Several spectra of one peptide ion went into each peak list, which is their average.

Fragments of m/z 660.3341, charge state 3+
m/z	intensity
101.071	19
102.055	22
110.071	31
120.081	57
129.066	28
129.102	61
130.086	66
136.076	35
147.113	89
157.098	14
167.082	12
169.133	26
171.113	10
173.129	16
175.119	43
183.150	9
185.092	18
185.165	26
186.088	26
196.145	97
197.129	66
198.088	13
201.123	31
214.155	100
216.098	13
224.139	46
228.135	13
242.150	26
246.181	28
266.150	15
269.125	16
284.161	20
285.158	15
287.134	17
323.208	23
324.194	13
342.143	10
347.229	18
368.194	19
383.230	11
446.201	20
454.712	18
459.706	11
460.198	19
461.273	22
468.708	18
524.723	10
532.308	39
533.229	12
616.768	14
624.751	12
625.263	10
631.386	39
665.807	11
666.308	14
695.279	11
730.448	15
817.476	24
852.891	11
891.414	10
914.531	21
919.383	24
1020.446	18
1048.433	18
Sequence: QIVLNC(+57.02)GEEPSVVANTVK + a sodium ion in place of a proton (+21.982 Da) (site open) (confidence 0.99)
Protein match: Chaperonin GroEL (groEL, P0A6F5)
Identified fragments:
mz,ion
101.071,a1
102.055,imm. E
129.102,y1-H2O
130.086,y1-NH3
147.113,y1
214.155,a2
224.139,b2-H2O
242.150,b2
246.181,y2
266.150,PSV-H2O internal
269.125,ANT-H2O internal
284.161,PSV internal
285.158,VAN internal
287.134,ANT internal
323.208,b3-H2O
324.194,b3-NH3
347.229,y3
383.230,PSVV internal
461.273,y4
532.308,y5
730.448,y7
817.476,y8
914.531,y9
1048.433,b9-NH3

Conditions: The sample was sourced from Escherichia coli. Peptide fragmentation: HCD.